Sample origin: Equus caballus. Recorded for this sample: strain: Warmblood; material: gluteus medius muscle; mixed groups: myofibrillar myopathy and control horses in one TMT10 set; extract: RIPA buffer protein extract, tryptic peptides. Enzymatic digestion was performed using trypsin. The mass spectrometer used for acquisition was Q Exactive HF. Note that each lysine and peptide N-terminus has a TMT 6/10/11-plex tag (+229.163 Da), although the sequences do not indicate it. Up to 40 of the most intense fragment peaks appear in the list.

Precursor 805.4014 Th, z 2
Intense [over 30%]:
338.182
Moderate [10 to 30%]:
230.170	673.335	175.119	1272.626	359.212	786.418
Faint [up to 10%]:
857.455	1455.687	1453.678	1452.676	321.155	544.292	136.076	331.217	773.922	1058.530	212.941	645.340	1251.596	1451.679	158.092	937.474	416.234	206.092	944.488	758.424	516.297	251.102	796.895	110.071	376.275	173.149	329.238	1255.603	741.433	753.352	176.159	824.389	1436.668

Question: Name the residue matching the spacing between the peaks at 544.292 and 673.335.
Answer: Subtraction gives 129.043, which matches the residue mass of glutamate (E) (129.043).

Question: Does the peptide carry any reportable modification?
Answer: Negative.

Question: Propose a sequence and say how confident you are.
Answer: EGQELASNVDYR
ID confidence: 0.99

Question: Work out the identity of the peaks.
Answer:
136.08 → Y immonium
158.09 → y1-NH3
175.12 → y1
230.17 → whole tag
321.16 → y2-NH3
331.22 → a1
338.18 → y2
359.21 → b1
416.23 → b2
516.30 → a3
544.29 → b3
645.34 → a4
673.34 → b4
753.35 → y6
758.42 → a5
786.42 → b5
796.90 → precursor-NH3++
824.39 → y7
857.46 → b6
937.47 → y8
944.49 → b7
1058.53 → b8
1251.60 → y11
1255.60 → b10-NH3
1272.63 → b10